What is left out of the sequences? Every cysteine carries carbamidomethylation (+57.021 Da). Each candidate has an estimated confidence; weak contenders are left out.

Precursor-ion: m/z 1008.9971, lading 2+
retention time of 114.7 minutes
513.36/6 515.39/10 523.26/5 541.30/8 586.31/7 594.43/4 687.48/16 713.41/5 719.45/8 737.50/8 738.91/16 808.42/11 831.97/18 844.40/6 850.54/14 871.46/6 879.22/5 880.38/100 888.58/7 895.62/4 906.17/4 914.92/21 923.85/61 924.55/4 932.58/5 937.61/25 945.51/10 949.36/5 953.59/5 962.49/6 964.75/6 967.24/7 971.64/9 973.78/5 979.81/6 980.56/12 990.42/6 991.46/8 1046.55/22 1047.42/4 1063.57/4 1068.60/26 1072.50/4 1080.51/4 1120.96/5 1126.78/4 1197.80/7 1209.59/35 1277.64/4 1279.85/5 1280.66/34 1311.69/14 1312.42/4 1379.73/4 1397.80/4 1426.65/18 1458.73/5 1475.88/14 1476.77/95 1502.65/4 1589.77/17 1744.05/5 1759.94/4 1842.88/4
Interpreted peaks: y6 (713.41), y7 +M (844.40), y8 +T (945.51), y9 +T (1046.55), y10 +Y (1209.59), y11 +A (1280.66), y12 +V (1379.73), y13 +P (1476.77), y13++ (738.91), y14++ +W (831.97), y15 +P (1759.94), y15++ (880.38), y16++ +S (923.85), y17++ +L (980.56), b5 (541.30), b7 +PV (737.50), b8 +A (808.42), b9 +Y (971.64), b10 +T (1072.50), y13-H2O (1458.73), y16-H2O++ (914.92), b5-H2O (523.26), b7-H2O (719.45), b9-H2O (953.59), a5 (513.36), y9 iso1 (1047.42)
Interpretation: GLSPWPVAYTTMDDTNLK[+8.0142]
Est. probability: 0.99
PTMs: a heavy SILAC label on K18
Explained intensity: 63%
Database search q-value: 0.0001
Protein match: Methionyl-tRNA formyltransferase (fmt, A6QGB6)
Residues: 226-243
Order taken from the database: D13-K18

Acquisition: Species of origin: Staphylococcus aureus subsp. aureus str. Newman. Proteolysis: trypsin. Fragmented by CID. Fragment masses are of low resolution, good to about 0.5 m/z.